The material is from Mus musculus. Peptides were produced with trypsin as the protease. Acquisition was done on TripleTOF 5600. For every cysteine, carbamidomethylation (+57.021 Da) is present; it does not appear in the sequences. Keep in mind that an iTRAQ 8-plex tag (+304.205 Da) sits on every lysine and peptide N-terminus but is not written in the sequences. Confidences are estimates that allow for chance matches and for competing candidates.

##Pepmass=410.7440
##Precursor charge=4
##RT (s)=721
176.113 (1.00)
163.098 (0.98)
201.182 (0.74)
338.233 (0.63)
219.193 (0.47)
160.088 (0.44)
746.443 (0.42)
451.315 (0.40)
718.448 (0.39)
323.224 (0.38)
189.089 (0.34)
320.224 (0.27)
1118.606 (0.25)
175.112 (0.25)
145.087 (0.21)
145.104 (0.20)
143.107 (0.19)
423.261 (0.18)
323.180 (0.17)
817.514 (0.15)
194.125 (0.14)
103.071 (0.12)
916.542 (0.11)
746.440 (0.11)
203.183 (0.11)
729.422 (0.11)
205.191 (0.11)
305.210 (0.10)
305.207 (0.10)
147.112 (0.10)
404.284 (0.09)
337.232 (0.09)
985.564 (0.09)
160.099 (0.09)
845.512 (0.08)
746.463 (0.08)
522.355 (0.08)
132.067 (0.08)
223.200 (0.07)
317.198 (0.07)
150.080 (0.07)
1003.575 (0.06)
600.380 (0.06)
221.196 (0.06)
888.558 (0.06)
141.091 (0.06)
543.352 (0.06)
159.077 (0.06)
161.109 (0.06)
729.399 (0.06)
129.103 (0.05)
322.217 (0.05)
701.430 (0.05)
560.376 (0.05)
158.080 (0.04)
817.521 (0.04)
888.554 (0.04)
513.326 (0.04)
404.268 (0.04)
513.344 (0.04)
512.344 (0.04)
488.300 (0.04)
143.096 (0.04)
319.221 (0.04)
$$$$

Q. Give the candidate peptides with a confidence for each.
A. VRGEVASDAK
Certainty: 99%
Other candidates: none close

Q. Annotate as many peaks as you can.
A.
305.210 tag ion
404.284 b1
423.261 b5(2+)
451.315 y1
522.355 y2
543.352 b2-NH3
560.376 b2
600.380 b3-NH3
718.448 a4
729.422 b4-NH3
746.443 b4
817.514 a5
845.512 b5
888.554 a6
916.542 b6
985.564 b7-H2O
1003.575 b7
1118.606 b8